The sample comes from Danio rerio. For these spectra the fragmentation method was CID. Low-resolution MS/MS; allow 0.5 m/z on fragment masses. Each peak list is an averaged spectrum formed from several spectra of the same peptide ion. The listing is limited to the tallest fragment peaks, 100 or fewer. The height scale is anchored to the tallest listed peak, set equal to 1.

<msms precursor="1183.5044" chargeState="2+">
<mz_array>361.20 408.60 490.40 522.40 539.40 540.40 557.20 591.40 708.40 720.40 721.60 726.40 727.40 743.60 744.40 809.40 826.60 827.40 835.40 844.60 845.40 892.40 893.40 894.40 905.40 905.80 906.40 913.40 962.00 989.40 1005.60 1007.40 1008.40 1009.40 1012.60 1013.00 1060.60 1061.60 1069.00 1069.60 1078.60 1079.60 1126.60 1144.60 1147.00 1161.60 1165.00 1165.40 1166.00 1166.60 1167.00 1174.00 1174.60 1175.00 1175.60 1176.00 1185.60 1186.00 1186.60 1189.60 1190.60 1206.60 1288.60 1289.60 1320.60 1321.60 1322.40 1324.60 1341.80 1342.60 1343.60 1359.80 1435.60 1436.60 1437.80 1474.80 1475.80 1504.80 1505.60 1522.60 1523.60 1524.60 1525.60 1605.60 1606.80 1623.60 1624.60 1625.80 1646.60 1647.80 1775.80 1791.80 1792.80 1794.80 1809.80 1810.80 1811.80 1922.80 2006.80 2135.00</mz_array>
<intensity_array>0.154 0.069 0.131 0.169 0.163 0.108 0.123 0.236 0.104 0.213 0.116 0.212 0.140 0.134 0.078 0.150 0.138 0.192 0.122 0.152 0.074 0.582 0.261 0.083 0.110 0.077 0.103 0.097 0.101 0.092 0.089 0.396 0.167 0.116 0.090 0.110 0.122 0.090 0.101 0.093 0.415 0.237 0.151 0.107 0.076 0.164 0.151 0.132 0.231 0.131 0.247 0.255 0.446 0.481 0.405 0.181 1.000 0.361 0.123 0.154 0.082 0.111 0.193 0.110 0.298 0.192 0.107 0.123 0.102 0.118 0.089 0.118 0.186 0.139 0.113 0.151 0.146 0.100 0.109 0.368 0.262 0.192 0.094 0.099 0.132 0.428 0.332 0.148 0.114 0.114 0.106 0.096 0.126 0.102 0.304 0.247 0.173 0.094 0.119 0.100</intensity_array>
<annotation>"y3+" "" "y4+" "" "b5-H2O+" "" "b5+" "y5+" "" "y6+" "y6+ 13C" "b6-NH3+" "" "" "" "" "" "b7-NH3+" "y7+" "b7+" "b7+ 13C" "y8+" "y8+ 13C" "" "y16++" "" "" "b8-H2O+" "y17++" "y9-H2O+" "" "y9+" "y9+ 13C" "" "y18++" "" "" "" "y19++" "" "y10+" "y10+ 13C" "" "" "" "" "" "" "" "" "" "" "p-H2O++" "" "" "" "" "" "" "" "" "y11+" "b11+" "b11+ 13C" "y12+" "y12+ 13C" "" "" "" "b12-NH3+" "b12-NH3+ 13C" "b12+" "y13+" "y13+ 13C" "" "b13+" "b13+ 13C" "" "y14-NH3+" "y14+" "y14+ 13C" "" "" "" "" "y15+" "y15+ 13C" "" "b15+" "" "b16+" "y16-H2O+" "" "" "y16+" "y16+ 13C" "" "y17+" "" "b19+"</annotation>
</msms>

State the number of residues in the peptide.
Length: 21 residues.

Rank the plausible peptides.
DNLTLWTSDNQADGDETEEGR (confidence 99%)